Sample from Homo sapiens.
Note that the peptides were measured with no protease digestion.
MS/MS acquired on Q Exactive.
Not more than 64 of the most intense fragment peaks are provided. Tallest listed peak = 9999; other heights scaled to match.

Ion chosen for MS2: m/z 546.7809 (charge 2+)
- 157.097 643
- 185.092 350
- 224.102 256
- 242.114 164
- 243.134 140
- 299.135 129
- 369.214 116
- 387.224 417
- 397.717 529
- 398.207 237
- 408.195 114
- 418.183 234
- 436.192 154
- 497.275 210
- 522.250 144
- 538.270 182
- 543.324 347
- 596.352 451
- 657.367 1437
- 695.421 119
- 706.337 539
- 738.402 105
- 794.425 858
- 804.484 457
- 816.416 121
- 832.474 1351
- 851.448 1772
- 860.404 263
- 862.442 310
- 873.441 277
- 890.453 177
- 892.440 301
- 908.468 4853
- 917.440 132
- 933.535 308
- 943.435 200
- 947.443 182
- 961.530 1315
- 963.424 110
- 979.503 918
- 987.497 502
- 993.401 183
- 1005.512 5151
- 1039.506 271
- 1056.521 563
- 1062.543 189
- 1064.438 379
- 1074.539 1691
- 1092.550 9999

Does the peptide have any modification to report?
None.

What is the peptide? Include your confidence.
SPGGHNRPGTL
Assignment confidence: 99%
Other contenders: none found

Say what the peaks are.
- a2+, 157.097
- b2+, 185.092
- b3-H2O+, 224.102
- b3+, 242.114
- b4+, 299.135
- y4-H2O+, 369.214
- y4+, 387.224
- y7++, 397.717
- a5+, 408.195
- b5-H2O+, 418.183
- b5+, 436.192
- p-NH3++, 538.270
- y5+, 543.324
- y6+, 657.367
- b7+, 706.337
- y7+, 794.425
- y8+, 851.448
- b9+, 860.404
- y9-H2O+, 890.453
- y9+, 908.468
- y10+, 1005.512
- p+, 1092.550

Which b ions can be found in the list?
b2, b3, b4, b5, b7 and b9.

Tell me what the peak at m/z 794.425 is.
The ion y7+ gives the peak at m/z 794.425; it corresponds to the last 7 residues (HNRPGTL), charge 1+.

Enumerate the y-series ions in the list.
y4, y5, y6, y7, y8, y9 and y10.